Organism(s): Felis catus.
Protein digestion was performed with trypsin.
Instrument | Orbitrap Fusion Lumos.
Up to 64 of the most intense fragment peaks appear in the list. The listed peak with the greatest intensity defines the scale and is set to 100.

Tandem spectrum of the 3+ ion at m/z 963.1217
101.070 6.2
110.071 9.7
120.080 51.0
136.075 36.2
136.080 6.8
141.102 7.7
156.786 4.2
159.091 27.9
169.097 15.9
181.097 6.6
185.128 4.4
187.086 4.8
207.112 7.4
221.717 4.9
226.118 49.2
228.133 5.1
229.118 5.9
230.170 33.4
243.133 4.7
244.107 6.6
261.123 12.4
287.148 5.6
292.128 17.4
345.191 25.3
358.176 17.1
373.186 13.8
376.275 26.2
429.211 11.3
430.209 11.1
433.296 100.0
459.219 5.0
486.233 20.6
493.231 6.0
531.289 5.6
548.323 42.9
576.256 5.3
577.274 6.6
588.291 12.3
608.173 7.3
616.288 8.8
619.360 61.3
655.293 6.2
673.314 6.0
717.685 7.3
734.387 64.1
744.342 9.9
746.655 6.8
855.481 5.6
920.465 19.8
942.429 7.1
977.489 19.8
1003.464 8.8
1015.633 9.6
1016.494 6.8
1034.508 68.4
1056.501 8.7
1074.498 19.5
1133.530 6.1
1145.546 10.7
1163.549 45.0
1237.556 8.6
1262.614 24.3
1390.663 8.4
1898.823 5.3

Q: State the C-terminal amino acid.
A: Lysine [K].

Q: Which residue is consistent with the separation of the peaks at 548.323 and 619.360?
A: The spacing of 71.037 matches alanine (A), whose residue mass is 71.037.

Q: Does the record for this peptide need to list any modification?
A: The answer is yes: acetylation on the N-terminus and a TMT 6/10/11-plex tag on K26.

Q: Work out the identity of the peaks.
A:
* 101.070 = imm Q
* 120.080 = imm F
* 136.075 = imm Y
* 141.102 = internal PA-CO
* 159.091 = imm W
* 169.097 = internal PA
* 226.118 = internal PAG
* 228.133 = internal QV
* 229.118 = internal VE
* 230.170 = cleaved tag
* 244.107 = internal GW
* 261.123 = b2
* 292.128 = internal YQ
* 358.176 = b3
* 373.186 = internal FPAG
* 376.275 = y1
* 429.211 = b4
* 430.209 = internal PAGFG
* 433.296 = y2
* 486.233 = b5
* 548.323 = y3
* 616.288 = internal PAGFGW
* 619.360 = y4
* 734.387 = y5
* 920.465 = y6
* 977.489 = y7
* 1016.494 = y8-H2O
* 1034.508 = y8
* 1145.546 = y9-H2O
* 1163.549 = y9
* 1262.614 = y10

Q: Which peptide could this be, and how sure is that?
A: (ac)-AFPAGFGWGASTAAYQVEGGWDADGK(tmt) (0.99)

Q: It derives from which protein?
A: Glucosylceramidase beta 3 (gene/pseudogene) (GBA3, A0ABI7ZG03), residues 2 to 27.

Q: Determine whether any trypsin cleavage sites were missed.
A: Zero missed sites.

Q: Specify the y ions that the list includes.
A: y1, y2, y3, y4, y5, y6, y7, y8, y9 and y10.

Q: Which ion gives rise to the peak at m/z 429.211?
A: The ion at m/z 429.211 is b4, corresponding to the first 4 residues (AFPA), charge 1+.